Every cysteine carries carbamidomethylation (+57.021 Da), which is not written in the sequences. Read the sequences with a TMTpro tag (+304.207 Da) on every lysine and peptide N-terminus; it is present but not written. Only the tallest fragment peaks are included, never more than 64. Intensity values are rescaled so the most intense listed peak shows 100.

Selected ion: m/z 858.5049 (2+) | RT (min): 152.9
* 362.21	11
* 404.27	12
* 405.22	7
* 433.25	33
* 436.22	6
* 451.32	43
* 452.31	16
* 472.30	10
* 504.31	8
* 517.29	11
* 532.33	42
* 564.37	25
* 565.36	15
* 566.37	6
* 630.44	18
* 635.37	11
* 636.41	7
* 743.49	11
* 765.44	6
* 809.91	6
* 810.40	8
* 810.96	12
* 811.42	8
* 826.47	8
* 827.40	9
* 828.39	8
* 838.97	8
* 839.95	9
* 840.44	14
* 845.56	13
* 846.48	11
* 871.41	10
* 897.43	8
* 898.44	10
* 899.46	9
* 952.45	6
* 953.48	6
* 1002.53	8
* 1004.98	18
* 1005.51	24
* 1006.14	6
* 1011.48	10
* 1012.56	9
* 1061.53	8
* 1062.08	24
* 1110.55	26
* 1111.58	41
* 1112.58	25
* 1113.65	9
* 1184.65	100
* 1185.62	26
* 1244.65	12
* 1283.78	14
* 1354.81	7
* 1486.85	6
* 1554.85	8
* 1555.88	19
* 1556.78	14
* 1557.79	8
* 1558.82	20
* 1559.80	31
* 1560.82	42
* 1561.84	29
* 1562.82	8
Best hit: GAVPLEMLEIALR (0.99)
Mods: only the fixed ones
Chemical formula: C71[13C]7H135N17[15N]2O21S
Theoretical neutral mass: 1714.9976 Da
Precursor mass error: -1.4 ppm
Explained intensity: 29%
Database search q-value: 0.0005
Protein: Dual specificity protein kinase TTK (TTK, P33981)
Order taken from the database: P4-E6, L8-E9, I10-R13
Peak assignments:
1184.65,y10
532.33,b3
433.25,b2
1185.62,y10 M+1
1283.78,y11
845.56,y7
1244.65,b9
362.21,b1
472.30,y4
871.41,b6
504.31,a3
1002.53,b7
1354.81,y12

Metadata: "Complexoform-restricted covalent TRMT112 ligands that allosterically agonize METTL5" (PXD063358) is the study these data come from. Taxonomy: Homo sapiens. Sample details: strain: Ramos; material: cells; extract: streptavidin enrichment of probe-labelled proteins (protein-directed ABPP); method: TMT multiplex, MS3, Orbitrap; multiplexed conditions: DMSO or competitors FWG-1A, FWG-1B, FWG-2A, FWG-2B (50 µM, 3 h) followed by alkyne probes FWG-3A, FWG-3B, FWG-4A, FWG-4B (10 µM, 1 h); fraction: 08. Proteolysis: trypsin. Precursors were fragmented using CID. Fragments were measured at unit resolution, so match them within 0.5 m/z.